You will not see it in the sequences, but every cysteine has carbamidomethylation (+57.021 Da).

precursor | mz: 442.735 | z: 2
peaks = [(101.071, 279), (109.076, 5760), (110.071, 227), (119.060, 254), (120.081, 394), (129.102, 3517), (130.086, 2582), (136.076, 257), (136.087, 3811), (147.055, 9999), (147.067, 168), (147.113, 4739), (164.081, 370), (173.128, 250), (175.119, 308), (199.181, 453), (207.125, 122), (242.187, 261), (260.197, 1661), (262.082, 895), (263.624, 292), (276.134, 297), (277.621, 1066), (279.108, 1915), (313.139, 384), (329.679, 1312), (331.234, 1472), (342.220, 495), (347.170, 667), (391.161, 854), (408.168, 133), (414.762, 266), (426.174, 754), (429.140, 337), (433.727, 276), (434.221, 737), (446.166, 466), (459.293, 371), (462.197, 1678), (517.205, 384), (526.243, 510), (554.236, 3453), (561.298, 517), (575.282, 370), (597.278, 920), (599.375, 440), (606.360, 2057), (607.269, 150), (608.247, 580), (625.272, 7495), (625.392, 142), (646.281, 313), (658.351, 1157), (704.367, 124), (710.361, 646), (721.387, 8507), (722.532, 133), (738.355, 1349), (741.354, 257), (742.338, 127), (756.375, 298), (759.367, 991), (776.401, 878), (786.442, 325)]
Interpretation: (+26)-HDFQALK
Confidence: 80%
Other candidates: something else (prob. 20%)
Observed mass: 883.455 Da
Peak identities: imm Q (101.071), imm H (110.071), imm F (120.081), y1-18 (129.102), y1-17 (130.086), a1 (136.087), y1 (147.113), b1 (164.081), y2-18 (242.187), y2 (260.197), internal-FQ (276.134), b4^2 (277.621), b2 (279.108), b5^2 (313.139), y3 (331.234), internal-FQA (347.170), internal-DFQ (391.161), b3-18 (408.168), b3 (426.174), prec-18^2 (433.727), prec-17^2 (434.221), y4 (459.293), internal-DFQA (462.197), a4 (526.243), b4 (554.236), a5 (597.278), y5 (606.360), b5-17 (608.247), b5 (625.272), y6-17 (704.367), a6 (710.361), y6 (721.387), b6 (738.355)

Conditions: Conditions of this sample: run type: standard; material: synthetic tryptic peptide pool. Run on Orbitrap Fusion ETD, fragmented with HCD. Sample: chemically synthesised peptides.